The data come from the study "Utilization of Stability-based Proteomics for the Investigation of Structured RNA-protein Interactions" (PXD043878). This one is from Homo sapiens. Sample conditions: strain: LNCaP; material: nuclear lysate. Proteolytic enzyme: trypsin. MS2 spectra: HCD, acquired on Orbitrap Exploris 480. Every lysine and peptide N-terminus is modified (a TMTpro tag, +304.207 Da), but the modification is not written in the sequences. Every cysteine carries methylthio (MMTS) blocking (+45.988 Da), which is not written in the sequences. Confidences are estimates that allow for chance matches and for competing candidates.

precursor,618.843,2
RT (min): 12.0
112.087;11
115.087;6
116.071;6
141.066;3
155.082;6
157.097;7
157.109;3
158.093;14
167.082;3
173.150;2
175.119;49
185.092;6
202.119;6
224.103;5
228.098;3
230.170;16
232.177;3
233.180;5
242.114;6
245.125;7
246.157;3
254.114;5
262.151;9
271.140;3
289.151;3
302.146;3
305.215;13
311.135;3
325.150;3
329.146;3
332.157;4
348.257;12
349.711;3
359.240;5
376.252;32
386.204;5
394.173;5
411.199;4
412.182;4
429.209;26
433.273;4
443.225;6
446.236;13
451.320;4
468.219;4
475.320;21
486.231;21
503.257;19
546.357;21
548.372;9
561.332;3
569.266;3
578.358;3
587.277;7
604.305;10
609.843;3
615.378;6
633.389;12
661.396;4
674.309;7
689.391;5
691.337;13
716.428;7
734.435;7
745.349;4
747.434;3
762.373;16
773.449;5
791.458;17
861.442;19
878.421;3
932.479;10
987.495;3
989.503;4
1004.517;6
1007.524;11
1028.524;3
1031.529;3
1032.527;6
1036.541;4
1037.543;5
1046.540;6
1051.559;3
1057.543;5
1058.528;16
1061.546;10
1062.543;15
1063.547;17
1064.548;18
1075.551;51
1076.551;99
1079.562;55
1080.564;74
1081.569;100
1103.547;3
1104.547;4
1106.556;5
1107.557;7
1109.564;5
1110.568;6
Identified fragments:
175.119	y_1 +R
262.151	y_2 +S
446.236	y_4 +PS
503.257	y_5 +G
604.305	y_6 +T
691.337	y_7 +S
762.373	y_8 +A
861.442	y_9 +V
376.252	b_1 +A
475.320	b_2 +V
546.357	b_3 +A
633.389	b_4 +S
734.435	b_5 +T
791.458	b_6 +G
157.109	y_1-H2O
158.093	y_1-NH3
245.125	y_2-NH3
332.157	y_3-NH3
429.209	y_4-NH3
486.231	y_5-NH3
587.277	y_6-NH3
674.309	y_7-NH3
745.349	y_8-NH3
615.378	b_4-H2O
716.428	b_5-H2O
773.449	b_6-H2O
348.257	a_1
609.843	parent-H2O++
224.103	int(GPS-H2O)
242.114	int(GPS)
329.146	int(GPSS)
112.087	Imm-R-NH3
305.215	intact tag
Proposed peptide: AVASTGPSSR (high)
Theoretical neutral mass: 1235.6795 Da
Intensity explained: 37%
Species: Homo sapiens
Order not shown by the fragments: P7-S8